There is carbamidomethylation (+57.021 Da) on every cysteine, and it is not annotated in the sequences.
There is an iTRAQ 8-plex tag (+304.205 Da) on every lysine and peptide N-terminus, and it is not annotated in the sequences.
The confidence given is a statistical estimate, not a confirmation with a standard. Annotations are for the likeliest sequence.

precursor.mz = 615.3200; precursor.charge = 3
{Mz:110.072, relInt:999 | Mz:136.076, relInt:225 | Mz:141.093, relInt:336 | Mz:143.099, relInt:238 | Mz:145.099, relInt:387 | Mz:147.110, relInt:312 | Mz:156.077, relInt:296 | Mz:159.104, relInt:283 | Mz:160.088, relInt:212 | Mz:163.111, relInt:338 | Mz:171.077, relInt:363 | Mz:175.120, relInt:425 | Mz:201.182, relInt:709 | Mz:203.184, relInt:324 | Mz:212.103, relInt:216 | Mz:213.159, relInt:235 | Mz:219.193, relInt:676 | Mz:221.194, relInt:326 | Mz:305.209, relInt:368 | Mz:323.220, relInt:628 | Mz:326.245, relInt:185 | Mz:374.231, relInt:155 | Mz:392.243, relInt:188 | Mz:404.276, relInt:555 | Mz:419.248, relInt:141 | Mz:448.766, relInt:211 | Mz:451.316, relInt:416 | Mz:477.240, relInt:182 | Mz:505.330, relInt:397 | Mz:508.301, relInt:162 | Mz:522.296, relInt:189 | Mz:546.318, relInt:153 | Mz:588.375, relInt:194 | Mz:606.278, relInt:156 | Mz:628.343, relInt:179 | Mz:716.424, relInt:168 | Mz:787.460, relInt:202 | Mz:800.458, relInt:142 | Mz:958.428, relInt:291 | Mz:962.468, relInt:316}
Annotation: immonium H at 110.072 | y1+ at 175.120 | b1+ at 392.243 | y5+ at 477.240 | b2+ at 505.330 | y6+ at 606.278 | b4+ at 716.424 | b5+ at 787.460 | y10+ at 958.428
Top hit: SIPNAVGASHESGSAR
Confidence: almost certain
PTMs: only the fixed ones | Formula: C69[13C]7H126N25[15N]O27 | Theoretical neutral mass: 1842.9491 Da | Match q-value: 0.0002 | Source protein: Putative PERQ amino acid-rich with GYF domain-containing protein 2 isoform X1 (C7M84_007726, A0A423TBH6) | Protein positions: 552-567 | Organism: Penaeus vannamei | Measured neutral mass: 1842.938 Da | Residues the ladder does not order: P3-N4, G7-H10, S12-A15

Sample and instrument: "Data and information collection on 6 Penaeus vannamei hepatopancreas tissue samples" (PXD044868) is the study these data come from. Material from Penaeus vannamei was analysed. Protease for the digest: trypsin. Instrument of acquisition: Q Exactive HF.